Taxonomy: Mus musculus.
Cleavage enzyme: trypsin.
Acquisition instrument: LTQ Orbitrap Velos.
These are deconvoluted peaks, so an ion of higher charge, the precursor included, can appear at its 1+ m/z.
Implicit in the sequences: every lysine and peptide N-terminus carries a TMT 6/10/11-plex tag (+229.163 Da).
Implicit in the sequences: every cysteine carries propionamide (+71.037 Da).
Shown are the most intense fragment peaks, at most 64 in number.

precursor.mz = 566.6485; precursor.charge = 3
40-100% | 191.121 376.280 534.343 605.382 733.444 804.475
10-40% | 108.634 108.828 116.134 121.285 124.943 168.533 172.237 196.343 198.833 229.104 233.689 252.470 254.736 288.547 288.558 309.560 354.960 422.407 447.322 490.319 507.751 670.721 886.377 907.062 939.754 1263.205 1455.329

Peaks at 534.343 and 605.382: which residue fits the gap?
A residue mass of 71.037, that of alanine (A), matches the observed gap of 71.039.

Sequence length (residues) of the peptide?
It contains 12 residues.

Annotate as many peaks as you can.
y1	376.28
b2	490.32
y3	534.34
y4	605.38
b5	733.44
b6	804.48

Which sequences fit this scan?
LFVSGACDASAK - 99%

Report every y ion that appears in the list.
y1, y3 and y4.

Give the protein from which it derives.
Guanine nucleotide-binding protein G(I)/G(S)/G(T) subunit beta-1 (Gnb1, P62874), residues 198 to 209.

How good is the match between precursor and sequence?
The theoretical m/z is 566.6481, which gives an error of +0.8 ppm.